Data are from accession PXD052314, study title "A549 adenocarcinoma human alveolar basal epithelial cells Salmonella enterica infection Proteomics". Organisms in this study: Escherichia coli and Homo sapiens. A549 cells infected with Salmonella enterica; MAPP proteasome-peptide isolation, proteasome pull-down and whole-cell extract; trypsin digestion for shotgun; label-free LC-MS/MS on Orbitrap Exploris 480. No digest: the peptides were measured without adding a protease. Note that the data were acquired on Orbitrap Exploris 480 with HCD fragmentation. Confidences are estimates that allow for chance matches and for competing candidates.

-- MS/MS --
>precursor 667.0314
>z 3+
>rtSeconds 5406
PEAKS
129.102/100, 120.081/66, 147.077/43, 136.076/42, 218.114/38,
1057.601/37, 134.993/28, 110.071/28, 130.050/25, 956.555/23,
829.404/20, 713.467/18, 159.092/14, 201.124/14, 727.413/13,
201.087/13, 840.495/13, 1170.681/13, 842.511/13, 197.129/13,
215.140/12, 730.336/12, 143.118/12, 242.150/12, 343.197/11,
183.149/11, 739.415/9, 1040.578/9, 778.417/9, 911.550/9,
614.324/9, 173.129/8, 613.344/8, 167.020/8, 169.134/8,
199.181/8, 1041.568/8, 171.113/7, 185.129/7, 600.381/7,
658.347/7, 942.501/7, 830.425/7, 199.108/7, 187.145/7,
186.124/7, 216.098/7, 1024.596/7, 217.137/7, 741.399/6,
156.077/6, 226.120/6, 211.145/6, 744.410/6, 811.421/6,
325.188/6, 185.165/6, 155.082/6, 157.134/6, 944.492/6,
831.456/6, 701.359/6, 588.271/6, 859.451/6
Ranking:
1. AGITSDANVLTNELRLIAQ (confidence 0.99)
Modifications: none
Monoisotopic mass: 1998.0746 Da
Error: -1.1 ppm
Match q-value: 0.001
Organism: Homo sapiens
Peak assignments:
130.050: y1-NH3
147.077: y1
201.087: y2-NH3
218.114: y2
242.150: b3
325.188: b4-H2O
343.197: b4
600.381: y5
713.467: y6
730.336: b8
778.417: b15²⁺
829.404: b9
842.511: y7
956.555: y8
1040.578: y9-NH3
1057.601: y9
1170.681: y10